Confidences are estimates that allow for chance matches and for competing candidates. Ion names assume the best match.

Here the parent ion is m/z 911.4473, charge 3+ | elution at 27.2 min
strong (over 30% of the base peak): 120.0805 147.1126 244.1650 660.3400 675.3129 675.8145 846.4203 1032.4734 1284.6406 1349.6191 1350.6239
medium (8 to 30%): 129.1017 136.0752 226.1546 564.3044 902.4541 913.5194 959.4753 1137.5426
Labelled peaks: y6+ = 660.3400, y7+ = 846.4203, y10+ = 1137.5426, y12+ = 1349.6191, y12++ = 675.3129, b8+ = 902.4541, b9+ = 959.4753, b12+ = 1284.6406, imm. Y = 136.0752, y12++ 13C = 675.8145
Possible sequences:
- SRIETDSLGPVEVPDGAYWGAQTQR (good)
Formula: C118H182N34O41
Precursor mass error: -0.0 ppm
Measured neutral mass: 2731.320 Da

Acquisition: Sample details: material: biological traces on historical clothing; extract: SDS-PAGE single band, trypsin digest. The protease used was trypsin. Analysis was carried out on Orbitrap Astral.